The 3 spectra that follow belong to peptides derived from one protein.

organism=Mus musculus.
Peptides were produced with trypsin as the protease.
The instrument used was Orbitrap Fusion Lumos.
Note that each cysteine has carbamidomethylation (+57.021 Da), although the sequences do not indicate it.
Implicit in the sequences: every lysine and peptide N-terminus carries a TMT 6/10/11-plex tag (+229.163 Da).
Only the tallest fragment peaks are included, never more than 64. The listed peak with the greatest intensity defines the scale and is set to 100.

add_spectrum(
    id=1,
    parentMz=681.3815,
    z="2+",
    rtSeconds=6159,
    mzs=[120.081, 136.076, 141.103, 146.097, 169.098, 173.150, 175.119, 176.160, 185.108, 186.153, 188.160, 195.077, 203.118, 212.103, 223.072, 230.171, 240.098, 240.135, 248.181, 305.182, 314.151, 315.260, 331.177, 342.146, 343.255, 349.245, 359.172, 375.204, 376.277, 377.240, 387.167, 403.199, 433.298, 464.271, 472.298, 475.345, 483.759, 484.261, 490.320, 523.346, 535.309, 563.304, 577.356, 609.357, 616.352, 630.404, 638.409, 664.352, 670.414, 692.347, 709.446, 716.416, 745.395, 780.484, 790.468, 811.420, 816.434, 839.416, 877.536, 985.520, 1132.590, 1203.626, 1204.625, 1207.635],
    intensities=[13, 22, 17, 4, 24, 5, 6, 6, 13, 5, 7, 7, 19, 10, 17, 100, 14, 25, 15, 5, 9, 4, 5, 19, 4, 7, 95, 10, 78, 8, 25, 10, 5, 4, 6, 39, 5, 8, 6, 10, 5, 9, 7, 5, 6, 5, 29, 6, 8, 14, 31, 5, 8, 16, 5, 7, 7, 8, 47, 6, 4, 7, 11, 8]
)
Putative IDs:
1. FGEEFFK 0.99
Identified fragments: y1 376.28, y2 523.35, y3 670.41, y6 985.52, b1 377.24, b3 563.30, b4 692.35, b5 839.42, y6-H2O^2 484.26, a1 349.25, a3 535.31, a4 664.35, a5 811.42, immonium F 120.08, whole tag 230.17

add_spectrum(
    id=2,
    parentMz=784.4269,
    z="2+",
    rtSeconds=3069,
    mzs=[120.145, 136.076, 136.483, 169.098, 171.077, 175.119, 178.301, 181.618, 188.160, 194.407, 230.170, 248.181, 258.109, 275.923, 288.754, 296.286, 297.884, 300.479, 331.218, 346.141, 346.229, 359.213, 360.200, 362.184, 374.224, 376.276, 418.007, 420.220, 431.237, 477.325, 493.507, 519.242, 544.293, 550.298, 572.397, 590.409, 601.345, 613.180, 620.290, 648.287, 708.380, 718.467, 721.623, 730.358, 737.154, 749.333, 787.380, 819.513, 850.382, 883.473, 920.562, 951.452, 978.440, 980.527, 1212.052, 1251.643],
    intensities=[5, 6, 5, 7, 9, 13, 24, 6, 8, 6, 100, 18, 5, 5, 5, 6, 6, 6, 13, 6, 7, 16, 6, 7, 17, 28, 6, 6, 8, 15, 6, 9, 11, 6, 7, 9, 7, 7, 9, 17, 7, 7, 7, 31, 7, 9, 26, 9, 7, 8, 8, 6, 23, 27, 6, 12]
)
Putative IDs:
1. ECETTQITK 0.99
Identified fragments: y1 376.28, y2 477.33, y3 590.41, y4 718.47, y5 819.51, y6 920.56, b1 359.21, b2 519.24, b3 648.29, b4 749.33, b5 850.38, b6 978.44, y3-H2O 572.40, a1 331.22, a3 620.29, whole tag 230.17

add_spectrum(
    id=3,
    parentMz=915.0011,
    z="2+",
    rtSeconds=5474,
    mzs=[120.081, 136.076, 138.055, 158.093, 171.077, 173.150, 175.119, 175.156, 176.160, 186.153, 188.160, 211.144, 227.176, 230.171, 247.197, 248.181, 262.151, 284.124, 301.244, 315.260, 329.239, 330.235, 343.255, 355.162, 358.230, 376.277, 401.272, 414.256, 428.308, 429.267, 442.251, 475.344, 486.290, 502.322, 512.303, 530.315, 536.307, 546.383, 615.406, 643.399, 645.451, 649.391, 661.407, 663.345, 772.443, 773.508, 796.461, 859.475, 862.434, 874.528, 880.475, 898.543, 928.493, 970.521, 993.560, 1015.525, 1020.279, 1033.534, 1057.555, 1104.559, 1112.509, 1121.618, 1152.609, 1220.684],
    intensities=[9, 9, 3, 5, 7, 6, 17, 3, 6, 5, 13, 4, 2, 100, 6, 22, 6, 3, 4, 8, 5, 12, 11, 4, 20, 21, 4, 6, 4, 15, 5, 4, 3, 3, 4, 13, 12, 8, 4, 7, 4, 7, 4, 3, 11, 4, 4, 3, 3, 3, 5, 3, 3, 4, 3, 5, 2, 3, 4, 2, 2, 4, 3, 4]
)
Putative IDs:
1. QATLESSSFLCK 0.99
Identified fragments: y1 376.28, y2 536.31, y3 649.39, y4 796.46, y6 970.52, y7 1057.56, b1 358.23, b2 429.27, b3 530.32, b4 643.40, b5 772.44, b6 859.48, b8 1033.53, b3-H2O 512.30, b7-H2O 928.49, b8-H2O 1015.53, a1 330.24, a2 401.27, a3 502.32, a4 615.41, immonium F 120.08, whole tag 230.17

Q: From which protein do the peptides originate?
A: Guanylate cyclase soluble subunit alpha-2 (Gucy1a2, F8VQK3).

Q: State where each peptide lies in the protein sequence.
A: FGEEFFK (171-177), QATLESSSFLCK (215-226), ECETTQITK (293-301).

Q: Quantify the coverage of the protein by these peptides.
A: The sequence coverage is 28 of 730 residues, equal to 4%.